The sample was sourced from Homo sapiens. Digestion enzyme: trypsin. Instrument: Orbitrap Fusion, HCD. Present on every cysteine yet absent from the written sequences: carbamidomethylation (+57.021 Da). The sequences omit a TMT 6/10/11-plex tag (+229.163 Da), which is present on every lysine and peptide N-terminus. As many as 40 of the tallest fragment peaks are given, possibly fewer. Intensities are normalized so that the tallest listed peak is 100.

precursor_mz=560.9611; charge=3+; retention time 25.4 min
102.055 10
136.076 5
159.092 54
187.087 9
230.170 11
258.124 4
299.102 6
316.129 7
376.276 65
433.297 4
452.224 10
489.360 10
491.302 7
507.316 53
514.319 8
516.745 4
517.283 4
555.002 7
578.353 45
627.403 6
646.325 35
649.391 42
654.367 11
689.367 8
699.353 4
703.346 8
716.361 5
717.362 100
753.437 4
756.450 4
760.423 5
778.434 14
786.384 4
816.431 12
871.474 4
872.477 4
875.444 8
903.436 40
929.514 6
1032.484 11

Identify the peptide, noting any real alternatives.
EGTEAWEAAMK (99%)

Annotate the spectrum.
m/z 717.362: b(5)
m/z 376.276: y(1)
m/z 159.092: imm(W)
m/z 507.316: y(2)
m/z 578.353: y(3)
m/z 649.391: y(4)
m/z 903.436: b(6)
m/z 646.325: b(4)
m/z 778.434: y(5)
m/z 1032.484: b(7)
m/z 230.170: whole tag
m/z 102.055: imm(E)
m/z 689.367: a(5)
m/z 875.444: a(6)
m/z 316.129: int WE
m/z 760.423: y(5)-H2O
m/z 517.283: b(3)
m/z 258.124: int AW
m/z 699.353: b(5)-H2O

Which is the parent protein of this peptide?
Cytoplasmic dynein 1 heavy chain 1 (DYNC1H1, Q14204), residues 541 to 551.

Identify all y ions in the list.
y1, y2, y3, y4 and y5.